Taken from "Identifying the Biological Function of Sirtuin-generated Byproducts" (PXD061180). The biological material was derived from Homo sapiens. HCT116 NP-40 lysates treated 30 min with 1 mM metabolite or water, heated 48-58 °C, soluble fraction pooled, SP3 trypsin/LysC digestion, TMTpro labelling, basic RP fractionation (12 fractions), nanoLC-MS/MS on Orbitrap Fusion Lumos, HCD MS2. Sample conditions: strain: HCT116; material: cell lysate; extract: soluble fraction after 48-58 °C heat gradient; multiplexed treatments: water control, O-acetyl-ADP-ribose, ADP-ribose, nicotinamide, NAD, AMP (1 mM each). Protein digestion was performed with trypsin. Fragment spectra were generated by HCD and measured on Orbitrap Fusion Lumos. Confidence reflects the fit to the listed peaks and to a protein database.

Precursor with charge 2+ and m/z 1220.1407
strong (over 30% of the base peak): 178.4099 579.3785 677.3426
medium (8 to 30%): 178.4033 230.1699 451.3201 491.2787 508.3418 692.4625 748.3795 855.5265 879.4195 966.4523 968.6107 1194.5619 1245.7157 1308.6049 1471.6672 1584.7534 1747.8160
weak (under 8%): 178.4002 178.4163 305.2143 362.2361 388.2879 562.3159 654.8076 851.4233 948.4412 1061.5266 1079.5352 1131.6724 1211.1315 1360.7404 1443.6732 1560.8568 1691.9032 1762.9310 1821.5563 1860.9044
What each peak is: y1 +K(tmtpro) (451.3201); y2 +G (508.3418); y3 +A (579.3785); y4 +I (692.4625); y5 +Y (855.5265); y6 +L (968.6107); y7 +Y (1131.6724); y9 +GG (1245.7157); y10 +D (1360.7404); y12 +SL (1560.8568); y13 +M (1691.9032); y14 +A (1762.9310); b1 +(tmtpro)-G (362.2361); b2 +E (491.2787); b3 +A (562.3159); b4 +D (677.3426); b5 +A (748.3795); b6 +M (879.4195); b7 +S (966.4523); b8 +L (1079.5352); b9 +D (1194.5619); b11 +GG (1308.6049); b12 +Y (1471.6672); b13 +L (1584.7534); b14 +Y (1747.8160); b15 +I (1860.9044); b7-H2O (948.4412); b8-H2O (1061.5266); a6 (851.4233); a12 (1443.6732); precursor-H2O 2+ (1211.1315); cleaved tag (305.2143)
Candidates, best first:
  (tmtpro)-GEADAMSLDGGYLYIAGK(tmtpro) - high
PTMs: a TMTpro tag on the N-terminus and a TMTpro tag on K18 | Chemical formula: C96[13C]14H173N21[15N]4O34S | Monoisotopic mass: 2438.2649 Da | Precursor mass error: +0.8 ppm | Matched intensity: 73% | Cleavages seen: 16 of 17 | Order not fixed by the main ion series: none